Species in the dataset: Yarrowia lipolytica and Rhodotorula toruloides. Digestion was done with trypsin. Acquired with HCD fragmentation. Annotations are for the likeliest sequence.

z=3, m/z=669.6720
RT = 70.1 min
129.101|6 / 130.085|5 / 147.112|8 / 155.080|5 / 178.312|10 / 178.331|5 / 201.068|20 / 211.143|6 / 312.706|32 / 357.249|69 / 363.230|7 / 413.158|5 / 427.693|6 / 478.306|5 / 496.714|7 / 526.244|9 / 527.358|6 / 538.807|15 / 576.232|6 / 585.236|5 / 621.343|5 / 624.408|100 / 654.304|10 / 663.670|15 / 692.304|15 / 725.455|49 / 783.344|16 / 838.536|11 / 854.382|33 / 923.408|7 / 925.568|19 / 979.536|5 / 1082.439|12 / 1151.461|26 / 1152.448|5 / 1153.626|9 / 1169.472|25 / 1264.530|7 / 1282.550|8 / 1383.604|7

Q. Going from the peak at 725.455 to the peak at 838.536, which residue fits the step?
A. They sit 113.081 apart, and that matches leucine or isoleucine (L/I) (residue mass 113.084).

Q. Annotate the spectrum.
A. y1 +K (147.11); y3 +PL (357.25); y5 +GI (527.36); y6 +P (624.41); y6^2 (312.71); y7 +T (725.46); y7^2 (363.23); y8 +L (838.54); y9 +S (925.57); y10 +C[Nethylmaleimide] (1153.63); b4 (413.16); b5 +L (526.24); b6 +Q (654.30); b7 +E (783.34); b8 +A (854.38); b8^2 (427.69); b9 +C[Nethylmaleimide] (1082.44); b10 +S (1169.47); b10^2 (585.24); b11 +L (1282.55); b12 +T (1383.60); b12^2 (692.30); y1-H2O (129.10); y1-NH3 (130.09); b10-H2O (1151.46); b10-NH3 (1152.45); b10-H2O^2 (576.23); b11-H2O (1264.53); precursor-H2O^3 (663.67); internal PG (155.08); internal IP (211.14)

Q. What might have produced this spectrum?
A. GMSHLQEAC[Nethylmaleimide]SLTPGIPLK, probability 99%

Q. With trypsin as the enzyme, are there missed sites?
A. Missed cleavages: none.

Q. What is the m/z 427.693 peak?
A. m/z 427.693, ion b8^2, the first 8 residues (GMSHLQEA), charge 2+.

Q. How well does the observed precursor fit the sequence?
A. Calculated m/z: 669.6728; error: -1.2 ppm.